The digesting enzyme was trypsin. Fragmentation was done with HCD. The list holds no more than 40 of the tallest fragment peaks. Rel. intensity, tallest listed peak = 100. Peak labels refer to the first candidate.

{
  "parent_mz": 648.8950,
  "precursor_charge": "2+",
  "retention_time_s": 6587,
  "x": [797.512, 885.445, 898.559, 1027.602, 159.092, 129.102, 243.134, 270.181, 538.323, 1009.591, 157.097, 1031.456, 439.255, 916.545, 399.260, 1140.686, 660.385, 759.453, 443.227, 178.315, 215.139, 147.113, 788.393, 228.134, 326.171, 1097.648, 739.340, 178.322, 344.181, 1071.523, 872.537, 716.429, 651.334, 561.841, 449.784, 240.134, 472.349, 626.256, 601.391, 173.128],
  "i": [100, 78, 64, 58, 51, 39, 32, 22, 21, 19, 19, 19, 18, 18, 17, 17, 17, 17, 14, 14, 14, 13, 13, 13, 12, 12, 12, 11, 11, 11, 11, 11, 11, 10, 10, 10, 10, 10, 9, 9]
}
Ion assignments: 129.102 (a2+), 147.113 (y1+), 157.097 (b2+), 215.139 (int IE-CO), 243.134 (int IE), 270.181 (b3+), 326.171 (int PVE), 344.181 (int IET), 399.260 (y7++), 439.255 (int PVEL), 449.784 (y8++), 472.349 (y4+), 538.323 (int PVELV), 561.841 (y10-H2O++), 601.391 (y5+), 797.512 (y7+), 898.559 (y8+), 1009.591 (y9-H2O+), 1027.602 (y9+), 1140.686 (y10+)
What it could be:
  GVIETPVELVLK: possible, 50%
  GVIETPVELVIK: possible, 50%
The I/L forms fit the peaks equally well.
Neutral mass: 1295.775 Da